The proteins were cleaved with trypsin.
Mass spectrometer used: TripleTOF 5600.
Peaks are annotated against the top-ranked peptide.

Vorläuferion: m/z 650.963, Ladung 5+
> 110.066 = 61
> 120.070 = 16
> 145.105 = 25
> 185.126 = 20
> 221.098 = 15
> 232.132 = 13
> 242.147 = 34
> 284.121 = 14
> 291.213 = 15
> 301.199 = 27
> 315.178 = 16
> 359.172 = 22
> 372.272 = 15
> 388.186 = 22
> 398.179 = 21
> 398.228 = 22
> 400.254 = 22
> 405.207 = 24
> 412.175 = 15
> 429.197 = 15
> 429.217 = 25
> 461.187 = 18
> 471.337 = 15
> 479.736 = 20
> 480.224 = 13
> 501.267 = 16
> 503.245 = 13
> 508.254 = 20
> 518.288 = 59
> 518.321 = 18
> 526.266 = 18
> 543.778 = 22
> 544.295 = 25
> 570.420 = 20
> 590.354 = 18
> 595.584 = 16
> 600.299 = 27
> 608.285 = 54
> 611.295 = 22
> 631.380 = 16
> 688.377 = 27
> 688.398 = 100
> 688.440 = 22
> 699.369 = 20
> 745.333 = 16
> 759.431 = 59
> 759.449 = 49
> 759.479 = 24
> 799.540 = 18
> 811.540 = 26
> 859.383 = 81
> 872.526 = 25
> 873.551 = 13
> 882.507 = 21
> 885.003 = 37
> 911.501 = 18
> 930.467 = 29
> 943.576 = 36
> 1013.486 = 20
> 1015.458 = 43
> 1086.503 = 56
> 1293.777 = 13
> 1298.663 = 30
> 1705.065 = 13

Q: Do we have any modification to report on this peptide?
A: Yes. On the peptide: an iTRAQ 4-plex tag on the N-terminus, oxidation on M2 and an iTRAQ 4-plex tag on K14.

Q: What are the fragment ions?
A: 405.207 (y3+); 518.288 (y4+); 631.380 (y5+); 688.398 (y6+); 759.431 (y7+); 872.526 (y8+); 943.576 (y9+); 480.224 (b3+); 608.285 (b4+); 745.333 (b5+); 859.383 (b6+); 479.736 (b7++); 1015.458 (b8+); 1086.503 (b9+); 600.299 (b10++); 1298.663 (b11+); 699.369 (b12++); 885.003 (b14++); 388.186 (y3-NH3+); 501.267 (y4-NH3+); 315.178 (b2-CH4SO+); 284.121 (PGE internal); 372.272 (VK[iTRAQ4plex] internal); 471.337 (VVK[iTRAQ4plex] internal)

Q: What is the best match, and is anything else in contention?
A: [iTRAQ4plex]-SM[Oxidation]TQHNVGALVVVK[iTRAQ4plex]PGEQQALAGIITER
Confidence: near certain

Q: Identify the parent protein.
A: CBS domain-containing protein CBSX3, mitochondrial (CBSX3, Q9LEV3), residues 87 to 114; the same sequence is also encoded elsewhere (other genes: 2).

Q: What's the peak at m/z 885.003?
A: The peak at m/z 885.003 is the ion b14++, which here means the first 14 residues (SMTQHNVGALVVVK), charge 2+.

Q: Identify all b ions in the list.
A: b3, b4, b5, b6, b7, b8, b9, b10, b11, b12 and b14.

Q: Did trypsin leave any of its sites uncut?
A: Zero missed sites.